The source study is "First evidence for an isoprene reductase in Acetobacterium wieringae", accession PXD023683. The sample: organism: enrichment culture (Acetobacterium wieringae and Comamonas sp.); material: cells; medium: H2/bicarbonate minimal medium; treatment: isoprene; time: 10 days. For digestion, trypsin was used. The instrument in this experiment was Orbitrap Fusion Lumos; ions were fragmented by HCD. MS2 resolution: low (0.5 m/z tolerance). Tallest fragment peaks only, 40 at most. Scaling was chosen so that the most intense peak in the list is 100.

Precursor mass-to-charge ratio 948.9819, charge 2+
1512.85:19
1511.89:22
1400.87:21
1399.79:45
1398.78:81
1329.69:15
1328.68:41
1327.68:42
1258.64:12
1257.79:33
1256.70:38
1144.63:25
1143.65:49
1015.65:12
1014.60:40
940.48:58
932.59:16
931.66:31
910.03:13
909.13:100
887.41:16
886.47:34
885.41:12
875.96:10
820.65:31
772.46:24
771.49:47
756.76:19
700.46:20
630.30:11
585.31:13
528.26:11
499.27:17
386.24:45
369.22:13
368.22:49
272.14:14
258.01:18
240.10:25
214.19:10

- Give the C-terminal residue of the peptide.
  Residue: arginine (R).

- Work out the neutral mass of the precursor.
  1895.949 Da, calculated as (m/z − 1.00728) × 2.

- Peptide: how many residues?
  The peptide has 16 residues.

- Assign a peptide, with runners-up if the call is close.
  EQQIAALEKDWAQNPR
Probability: 99%

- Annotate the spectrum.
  {"y(2)": 272.14, "y(5)": 585.31, "y(6)": 771.49, "y(7)": 886.47, "y(8)": 1014.60, "y(9)": 1143.65, "y(10)": 1256.70, "y(11)": 1327.68, "y(12)": 1398.78, "y(13)": 1511.89, "y(14)^2+": 820.65, "b(2)": 258.01, "b(4)": 499.27, "b(2)-H2O": 240.10, "b(3)-H2O or y(3)-H2O": 368.22, "y(3) or b(3)": 386.24, "y(13)^2+ or b(13)^2+": 756.76, "y(6) iso1": 772.46, "y(7) iso1": 887.41, "y(8) iso1": 1015.65, "y(9) iso1": 1144.63, "y(10) iso1": 1257.79, "y(11) iso1": 1328.68, "y(12) iso1": 1399.79, "y(13) iso1": 1512.85}